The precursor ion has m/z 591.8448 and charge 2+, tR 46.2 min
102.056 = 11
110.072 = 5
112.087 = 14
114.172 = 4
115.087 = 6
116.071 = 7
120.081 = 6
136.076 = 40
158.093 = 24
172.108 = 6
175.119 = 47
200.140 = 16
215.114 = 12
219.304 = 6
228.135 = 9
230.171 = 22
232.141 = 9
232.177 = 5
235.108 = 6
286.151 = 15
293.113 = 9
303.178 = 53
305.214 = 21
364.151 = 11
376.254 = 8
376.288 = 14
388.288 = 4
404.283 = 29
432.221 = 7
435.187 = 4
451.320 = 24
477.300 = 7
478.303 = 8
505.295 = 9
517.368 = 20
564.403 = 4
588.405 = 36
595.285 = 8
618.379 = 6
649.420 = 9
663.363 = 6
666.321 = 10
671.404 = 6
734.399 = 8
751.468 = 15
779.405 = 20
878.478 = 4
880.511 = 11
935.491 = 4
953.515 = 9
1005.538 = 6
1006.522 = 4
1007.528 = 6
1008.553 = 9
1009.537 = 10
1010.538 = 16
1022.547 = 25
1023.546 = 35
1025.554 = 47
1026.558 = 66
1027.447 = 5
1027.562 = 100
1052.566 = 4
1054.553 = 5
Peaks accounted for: 175.12: y1 +R | 232.14: y2 +G | 303.18: y3 +A | 432.22: y4 +E | 595.29: y5 +Y | 666.32: y6 +A | 779.41: y7 +L | 404.28: b1 +[+304.2071]-V | 517.37: b2 +L | 588.41: b3 +A | 751.47: b4 +Y | 880.51: b5 +E | 158.09: y1-NH3 | 215.11: y2-NH3 | 286.15: y3-NH3 | 376.29: a1 | 364.15: internal-AYE | 435.19: internal-AYEA | 102.06: immonium E | 112.09: immonium R-NH3 | 136.08: immonium Y | 305.21: tag ion
Hits:
#1 [+304.2071]-VLAYEAGR (99%)
Molecular formula: C47[13C]7H88N12[15N]2O15 | Bonds covered: 7 of 7 | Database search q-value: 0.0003 | Order not shown by the fragments: none

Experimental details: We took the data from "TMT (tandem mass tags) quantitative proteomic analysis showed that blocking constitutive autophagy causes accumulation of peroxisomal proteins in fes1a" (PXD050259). In terms of species, the sample is from Arabidopsis thaliana. Experimental condition: material: seedlings; medium: MS solid medium. Enzymatic digestion was performed using trypsin. Recorded with HCD fragmentation (instrument: Q Exactive HF).